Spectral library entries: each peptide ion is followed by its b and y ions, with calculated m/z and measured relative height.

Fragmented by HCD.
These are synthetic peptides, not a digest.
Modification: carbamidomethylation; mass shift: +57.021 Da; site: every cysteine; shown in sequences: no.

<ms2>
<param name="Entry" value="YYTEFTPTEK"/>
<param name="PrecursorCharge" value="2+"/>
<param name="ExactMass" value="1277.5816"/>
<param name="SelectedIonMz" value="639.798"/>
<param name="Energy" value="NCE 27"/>
<mz_values>147.1128 276.1554 327.1339 428.1816 474.2558 476.7347 557.2242 558.2664 575.3035 722.3719 851.4146 952.4622 1115.5255</mz_values>
<intensity_values>2.0 2.0 24.0 6.0 25.0 2.0 2.0 2.0 12.0 27.0 22.0 100.0 13.0</intensity_values>
<ion>"y1" "y2" "b2" "b3" "y4" "y8++" "b4" "y9++" "y5" "y6" "y7" "y8" "y9"</ion>
</ms2>

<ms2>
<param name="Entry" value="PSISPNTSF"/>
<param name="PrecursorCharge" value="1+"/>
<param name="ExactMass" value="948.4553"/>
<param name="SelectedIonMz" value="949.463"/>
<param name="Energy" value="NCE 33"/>
<mz_values>166.0863 185.0921 253.1183 298.1761 354.1660 385.2082 468.2089 565.2617 697.3515</mz_values>
<intensity_values>3.0 14.0 5.0 2.0 7.0 7.0 4.0 100.0 2.0</intensity_values>
<ion>"y1" "b2" "y2" "b3" "y3" "b4" "y4" "y5" "b7"</ion>
</ms2>

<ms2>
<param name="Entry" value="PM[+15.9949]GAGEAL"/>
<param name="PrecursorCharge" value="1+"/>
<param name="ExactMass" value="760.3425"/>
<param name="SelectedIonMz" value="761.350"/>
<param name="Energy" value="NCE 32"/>
<mz_values>203.1390 245.0954 302.1169 373.1540 389.2031 430.1755 517.2617 559.2181 630.2552 664.2971</mz_values>
<intensity_values>7.0 100.0 55.0 82.0 4.0 24.0 19.0 59.0 44.0 9.0</intensity_values>
<ion>"y2" "b2" "b3" "b4" "y4" "b5" "y6" "b6" "b7" "y7"</ion>
</ms2>

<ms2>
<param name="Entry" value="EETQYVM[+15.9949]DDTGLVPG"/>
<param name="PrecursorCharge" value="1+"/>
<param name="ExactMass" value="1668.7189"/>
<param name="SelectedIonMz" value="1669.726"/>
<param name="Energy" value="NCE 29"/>
<mz_values>488.1987 651.2620 750.3304 897.3658 1012.3928 1127.4198 1228.4674 1285.4889 1398.5730 1497.6414</mz_values>
<intensity_values>23.1 70.3 100.0 36.3 17.6 22.0 37.4 61.5 79.1 49.4</intensity_values>
<ion>"b4" "b5" "b6" "b7" "b8" "b9" "b10" "b11" "b12" "b13"</ion>
</ms2>

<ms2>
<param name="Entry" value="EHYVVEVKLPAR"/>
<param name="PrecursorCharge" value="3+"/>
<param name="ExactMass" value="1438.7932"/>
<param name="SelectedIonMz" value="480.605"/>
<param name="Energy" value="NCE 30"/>
<mz_values>172.1080 175.1190 228.6501 246.1561 267.1088 292.6976 342.2318 343.2088 406.7531 430.1721 456.2929 505.8215 529.2405 584.3879 587.3531 628.3090 655.8826 683.4563 757.3515 812.4988 856.4199 911.5673</mz_values>
<intensity_values>3.0 16.0 2.0 2.0 32.0 13.0 21.0 97.0 4.0 20.0 100.0 15.0 13.0 45.0 36.0 14.0 1.0 16.0 16.0 14.0 6.0 11.0</intensity_values>
<ion>"y3++" "y1" "y4++" "y2" "b2" "y5++" "y6++" "y3" "y7++" "b3" "y4" "y9++" "b4" "y5" "y10++" "b5" "y11++" "y6" "b6" "y7" "b7" "y8"</ion>
</ms2>

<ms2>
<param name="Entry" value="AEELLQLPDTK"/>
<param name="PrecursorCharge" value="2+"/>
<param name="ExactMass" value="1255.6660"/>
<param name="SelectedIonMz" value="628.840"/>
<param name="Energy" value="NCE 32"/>
<mz_values>147.1128 201.0870 248.1605 330.1296 363.1874 443.2137 460.2402 556.2977 573.3243 684.3563 701.3828 797.4404 814.4669 894.4931 927.5510 1056.5935</mz_values>
<intensity_values>21.0 86.0 41.0 54.0 7.0 21.0 100.0 8.0 40.0 23.0 30.0 4.0 46.0 4.0 23.0 21.0</intensity_values>
<ion>"y1" "b2" "y2" "b3" "y3" "b4" "y4" "b5" "y5" "b6" "y6" "b7" "y7" "b8" "y8" "y9"</ion>
</ms2>

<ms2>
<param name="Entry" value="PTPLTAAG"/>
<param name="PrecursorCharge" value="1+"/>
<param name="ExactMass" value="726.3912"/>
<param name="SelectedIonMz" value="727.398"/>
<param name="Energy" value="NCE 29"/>
<mz_values>199.1077 296.1605 319.1612 409.2445 510.2922 529.2980 581.3293 630.3457 652.3665</mz_values>
<intensity_values>5.0 6.0 4.0 24.0 23.0 100.0 31.0 4.0 38.0</intensity_values>
<ion>"b2" "b3" "y4" "b4" "b5" "y6" "b6" "y7" "b7"</ion>
</ms2>